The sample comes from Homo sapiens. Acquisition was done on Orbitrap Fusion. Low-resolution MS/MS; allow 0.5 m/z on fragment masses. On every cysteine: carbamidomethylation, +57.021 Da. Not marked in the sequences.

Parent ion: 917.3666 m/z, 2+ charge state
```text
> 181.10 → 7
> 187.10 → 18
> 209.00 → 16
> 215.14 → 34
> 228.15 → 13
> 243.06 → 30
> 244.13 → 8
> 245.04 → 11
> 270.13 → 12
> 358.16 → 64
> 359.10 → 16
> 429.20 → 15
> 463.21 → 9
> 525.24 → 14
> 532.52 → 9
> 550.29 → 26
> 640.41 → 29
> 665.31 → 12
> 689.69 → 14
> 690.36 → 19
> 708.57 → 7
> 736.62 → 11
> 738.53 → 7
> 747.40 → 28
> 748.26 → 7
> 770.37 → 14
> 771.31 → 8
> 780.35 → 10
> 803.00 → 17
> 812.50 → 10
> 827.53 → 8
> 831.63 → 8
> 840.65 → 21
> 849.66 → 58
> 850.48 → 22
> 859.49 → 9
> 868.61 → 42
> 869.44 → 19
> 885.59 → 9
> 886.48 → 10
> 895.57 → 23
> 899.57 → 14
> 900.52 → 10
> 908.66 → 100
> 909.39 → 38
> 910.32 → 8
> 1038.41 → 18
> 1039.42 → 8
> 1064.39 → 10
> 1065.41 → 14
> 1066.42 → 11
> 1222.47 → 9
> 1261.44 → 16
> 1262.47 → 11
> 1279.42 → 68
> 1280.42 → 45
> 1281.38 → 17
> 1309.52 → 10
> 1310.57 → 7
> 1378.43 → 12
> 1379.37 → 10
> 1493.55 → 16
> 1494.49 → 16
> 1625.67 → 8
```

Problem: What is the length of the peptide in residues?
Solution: Its length is 16 residues.

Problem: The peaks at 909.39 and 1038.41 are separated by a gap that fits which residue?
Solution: The spacing comes out at 129.02. That corresponds to glutamate (E), residue mass 129.04.

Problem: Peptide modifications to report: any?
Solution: Yes, the peptide has phosphorylation on S6, a heavy SILAC label on K14 and a heavy SILAC label on K16.

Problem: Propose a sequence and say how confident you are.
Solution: IEDVGS[+79.9663]DEEDDSGK[+8.0142]DK[+8.0142], probability 99%

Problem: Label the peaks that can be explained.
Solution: y2 = 270.13; y4 = 463.21; y5 = 550.29; y6 = 665.31; y7 = 780.35; y8 = 909.39; y9 = 1038.41; b2 = 243.06; b3 = 358.16; y11-H3PO4 = 1222.47; y12-H3PO4 = 1279.42; y12-H3PO4++ = 640.41; y13-H3PO4 = 1378.43; y14-H3PO4 = 1493.55; y14-H3PO4++ = 747.40; a2 = 215.14; a4 = 429.20; y12++ or y13-H3PO4++ = 689.69; precursor-H3PO4++ = 868.61; precursor-H2O++ = 908.66; b3 M+1 = 359.10; y8 M+1 = 910.32; y9 M+1 = 1039.42; y12-H3PO4 M+1 = 1280.42; y13-H3PO4 M+1 = 1379.37; y14-H3PO4 M+1 = 1494.49

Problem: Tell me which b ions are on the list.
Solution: b2 and b3.

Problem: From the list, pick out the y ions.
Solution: y2, y4, y5, y6, y7, y8 and y9.

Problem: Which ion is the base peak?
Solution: What appears at m/z 908.66 is precursor-H2O++, namely the whole peptide after loss of water.

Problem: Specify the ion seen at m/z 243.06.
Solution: Peak at m/z 243.06, assigned b2: the first 2 residues (IE), charge 1+.